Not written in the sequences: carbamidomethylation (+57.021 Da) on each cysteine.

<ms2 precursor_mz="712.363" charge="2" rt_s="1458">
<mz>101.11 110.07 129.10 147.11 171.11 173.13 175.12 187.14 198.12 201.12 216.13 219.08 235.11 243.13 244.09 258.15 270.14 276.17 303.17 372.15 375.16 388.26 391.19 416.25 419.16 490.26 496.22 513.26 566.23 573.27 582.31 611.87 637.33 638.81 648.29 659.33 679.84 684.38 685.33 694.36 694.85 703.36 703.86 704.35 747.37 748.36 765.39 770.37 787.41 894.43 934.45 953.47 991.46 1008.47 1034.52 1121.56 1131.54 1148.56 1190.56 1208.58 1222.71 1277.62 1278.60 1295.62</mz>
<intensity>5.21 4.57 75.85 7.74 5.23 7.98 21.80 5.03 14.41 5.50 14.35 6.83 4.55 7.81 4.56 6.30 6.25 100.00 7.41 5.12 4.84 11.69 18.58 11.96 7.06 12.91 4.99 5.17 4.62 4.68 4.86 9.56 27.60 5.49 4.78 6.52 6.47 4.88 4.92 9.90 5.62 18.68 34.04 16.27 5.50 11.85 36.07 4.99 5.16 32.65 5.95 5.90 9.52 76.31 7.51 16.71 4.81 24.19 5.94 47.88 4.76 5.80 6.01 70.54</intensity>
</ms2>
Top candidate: KSSINEQFVDTR
Conf.: 0.99
PTMs: none
Monoisotopic mass: 1422.7103 Da
Intensity explained: 69%
Backbone bonds with an ion: 11 of 11
Measured neutral mass: 1422.711 Da
Residues whose order the peaks leave open: none
Assignments:
a1 101.11
internal-SI-CO 173.13
y1 175.12
b2-H2O 198.12
internal-SI 201.12
b2 216.13
internal-NE 244.09
y2 276.17
b3 303.17
internal-NEQ 372.15
a4 388.26
y3 391.19
b4 416.25
y4 490.26
b5-NH3 513.26
y5 637.33
b6 659.33
prec-H2O++ 703.36
y6-H2O 747.37
y6-NH3 748.36
y6 765.39
b7-NH3 770.37
y7 894.43
b8 934.45
y8-NH3 991.46
y8 1008.47
y9 1121.56
b10 1148.56
y10 1208.58
y11-H2O 1277.62
y11-NH3 1278.60
y11 1295.62

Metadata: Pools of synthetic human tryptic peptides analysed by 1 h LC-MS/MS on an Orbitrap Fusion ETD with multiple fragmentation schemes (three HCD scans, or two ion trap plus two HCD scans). The data were collected using HCD fragmentation. Sample: chemically synthesised peptides.